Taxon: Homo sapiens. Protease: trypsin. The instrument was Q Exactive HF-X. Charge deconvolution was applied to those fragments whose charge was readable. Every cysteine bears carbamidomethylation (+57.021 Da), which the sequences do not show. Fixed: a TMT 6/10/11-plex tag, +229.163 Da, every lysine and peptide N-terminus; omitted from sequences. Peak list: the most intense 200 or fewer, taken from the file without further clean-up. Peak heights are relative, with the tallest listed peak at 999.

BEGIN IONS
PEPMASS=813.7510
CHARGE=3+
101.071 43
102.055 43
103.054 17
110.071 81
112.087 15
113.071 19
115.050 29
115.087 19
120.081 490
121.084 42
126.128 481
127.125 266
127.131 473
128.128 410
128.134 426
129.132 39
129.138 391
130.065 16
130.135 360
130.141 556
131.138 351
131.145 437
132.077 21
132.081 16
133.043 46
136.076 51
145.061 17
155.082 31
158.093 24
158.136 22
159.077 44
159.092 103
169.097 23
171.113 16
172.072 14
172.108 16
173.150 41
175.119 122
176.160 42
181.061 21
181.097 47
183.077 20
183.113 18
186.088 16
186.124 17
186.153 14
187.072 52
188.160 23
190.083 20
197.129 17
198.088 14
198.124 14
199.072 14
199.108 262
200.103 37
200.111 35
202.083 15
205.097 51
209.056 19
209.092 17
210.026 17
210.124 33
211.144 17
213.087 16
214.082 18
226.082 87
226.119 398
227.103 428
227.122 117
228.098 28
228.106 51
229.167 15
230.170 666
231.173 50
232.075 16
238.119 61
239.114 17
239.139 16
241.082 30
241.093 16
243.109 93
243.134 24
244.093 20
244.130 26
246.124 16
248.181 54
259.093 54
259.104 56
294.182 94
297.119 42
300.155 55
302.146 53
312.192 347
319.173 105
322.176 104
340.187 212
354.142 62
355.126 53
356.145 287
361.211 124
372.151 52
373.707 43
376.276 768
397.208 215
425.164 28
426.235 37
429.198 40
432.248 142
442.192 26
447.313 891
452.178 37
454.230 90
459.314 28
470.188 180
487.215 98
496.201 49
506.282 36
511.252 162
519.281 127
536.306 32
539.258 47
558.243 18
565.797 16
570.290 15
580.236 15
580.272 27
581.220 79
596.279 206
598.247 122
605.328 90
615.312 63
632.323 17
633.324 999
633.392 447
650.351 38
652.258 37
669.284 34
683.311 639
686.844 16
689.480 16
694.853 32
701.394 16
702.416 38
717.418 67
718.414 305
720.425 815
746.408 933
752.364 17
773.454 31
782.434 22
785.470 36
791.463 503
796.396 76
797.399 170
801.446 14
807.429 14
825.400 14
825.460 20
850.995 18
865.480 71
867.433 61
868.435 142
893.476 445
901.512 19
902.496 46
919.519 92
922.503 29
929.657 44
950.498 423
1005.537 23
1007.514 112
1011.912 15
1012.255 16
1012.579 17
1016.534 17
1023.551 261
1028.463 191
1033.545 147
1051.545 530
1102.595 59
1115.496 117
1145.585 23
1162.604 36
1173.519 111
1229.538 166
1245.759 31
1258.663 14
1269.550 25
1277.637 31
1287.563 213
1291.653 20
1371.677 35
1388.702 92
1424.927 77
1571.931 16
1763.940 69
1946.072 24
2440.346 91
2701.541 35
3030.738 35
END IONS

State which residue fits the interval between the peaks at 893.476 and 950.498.
gap=57.022; residue=glycine (G); residue mass=57.021

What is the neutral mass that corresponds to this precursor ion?
Taking the proton mass 1.00728 off the m/z and then multiplying by 3 gives 2438.231 Da.

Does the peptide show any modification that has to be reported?
No modifications to list.

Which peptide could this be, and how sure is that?
MASNIFGTPEENQASWAK [high, 99%]

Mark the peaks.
[(633.324, "b(4)"), (746.408, "b(5)"), (447.313, "y(2)"), (720.425, "y(4)"), (376.276, "y(1)"), (230.170, "whole tag"), (130.141, "tag reporter"), (1051.545, "b(8)"), (791.463, "y(5)"), (120.081, "Imm-F"), (126.128, "tag reporter"), (127.131, "tag reporter"), (633.392, "y(3)"), (893.476, "b(6)"), (131.145, "tag reporter"), (227.103, "internal PE"), (128.134, "tag reporter"), (950.498, "b(7)"), (128.128, "tag reporter"), (129.138, "tag reporter"), (130.135, "tag reporter"), (131.138, "tag reporter"), (718.414, "a(5)"), (356.145, "internal PEE"), (127.125, "tag reporter"), (199.108, "internal TP"), (1023.551, "a(8)"), (470.188, "internal PEEN"), (432.248, "b(2)"), (519.281, "b(3)"), (361.211, "b(1)"), (598.247, "internal PEENQ"), (159.092, "Imm-W"), (243.109, "internal NQ"), (919.519, "y(6)"), (1388.702, "y(10)"), (605.328, "a(4)"), (226.082, "internal EN-H2O"), (865.480, "a(6)"), (615.312, "b(4)-H2O"), (354.142, "internal ENQ-H2O"), (259.093, "internal EE"), (372.151, "internal ENQ"), (228.106, "internal PE 13C"), (205.097, "internal FG"), (231.173, "whole tag 13C"), (181.097, "internal TP-H2O"), (902.496, "y(6)-NH3"), (159.077, "internal AS"), (101.071, "Imm-Q"), (102.055, "Imm-E"), (121.084, "Imm-F 13C"), (129.132, "tag reporter"), (702.416, "y(4)-H2O"), (200.103, "internal QA"), (1162.604, "y(8)"), (200.111, "internal TP 13C"), (1371.677, "y(10)-NH3"), (669.284, "internal PEENQA"), (694.853, "y(10)^2"), (1277.637, "b(10)"), (773.454, "y(5)-H2O"), (241.082, "internal EE-H2O"), (922.503, "a(7)"), (1145.585, "y(8)-NH3"), (1291.653, "y(9)"), (244.093, "internal EN"), (901.512, "y(6)-H2O"), (209.092, "internal PE-H2O"), (1016.534, "y(7)-NH3"), (172.108, "internal QA-CO"), (171.113, "internal TP-CO"), (202.083, "internal SN")]

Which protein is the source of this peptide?
Jupiter microtubule associated homolog 1 (JPT1, Q9UK76), residues 47 to 64.

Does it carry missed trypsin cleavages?
There are none.

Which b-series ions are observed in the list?
b1, b2, b3, b4, b5, b6, b7, b8 and b10.